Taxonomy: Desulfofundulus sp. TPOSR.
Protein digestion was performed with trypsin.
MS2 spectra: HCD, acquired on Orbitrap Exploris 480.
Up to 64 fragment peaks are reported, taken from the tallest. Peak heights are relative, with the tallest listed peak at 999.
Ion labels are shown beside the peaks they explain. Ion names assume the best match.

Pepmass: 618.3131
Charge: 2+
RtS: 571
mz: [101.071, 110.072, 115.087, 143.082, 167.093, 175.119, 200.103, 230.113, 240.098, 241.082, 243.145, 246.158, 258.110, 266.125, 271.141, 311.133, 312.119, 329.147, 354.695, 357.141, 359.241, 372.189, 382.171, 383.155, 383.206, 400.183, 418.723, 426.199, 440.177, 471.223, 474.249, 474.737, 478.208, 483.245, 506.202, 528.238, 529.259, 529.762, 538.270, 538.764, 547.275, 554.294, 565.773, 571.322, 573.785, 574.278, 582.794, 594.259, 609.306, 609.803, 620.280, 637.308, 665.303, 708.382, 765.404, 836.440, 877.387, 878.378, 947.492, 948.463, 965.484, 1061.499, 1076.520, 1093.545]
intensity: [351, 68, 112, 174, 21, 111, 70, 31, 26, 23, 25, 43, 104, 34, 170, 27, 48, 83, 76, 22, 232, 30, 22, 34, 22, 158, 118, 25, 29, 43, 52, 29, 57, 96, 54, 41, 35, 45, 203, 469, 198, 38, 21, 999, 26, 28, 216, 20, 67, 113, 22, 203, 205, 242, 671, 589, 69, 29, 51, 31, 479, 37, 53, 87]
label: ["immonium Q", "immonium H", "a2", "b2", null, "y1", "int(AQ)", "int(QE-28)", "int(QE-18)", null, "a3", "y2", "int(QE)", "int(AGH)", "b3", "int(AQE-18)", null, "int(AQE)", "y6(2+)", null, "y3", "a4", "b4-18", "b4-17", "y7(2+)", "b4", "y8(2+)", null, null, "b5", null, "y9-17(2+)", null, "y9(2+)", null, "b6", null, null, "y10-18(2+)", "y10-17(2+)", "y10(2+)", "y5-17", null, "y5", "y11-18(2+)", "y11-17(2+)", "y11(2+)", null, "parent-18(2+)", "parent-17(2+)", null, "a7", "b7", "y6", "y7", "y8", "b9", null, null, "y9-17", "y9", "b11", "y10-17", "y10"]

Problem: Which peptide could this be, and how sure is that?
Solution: AAQEAGHPDLAR (confident, 99%)

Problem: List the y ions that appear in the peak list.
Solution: y1, y2, y3, y5, y6, y7, y8, y9, y10 and y11.

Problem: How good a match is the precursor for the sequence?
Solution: The theoretical m/z is 618.3100, which gives an error of +5.0 ppm.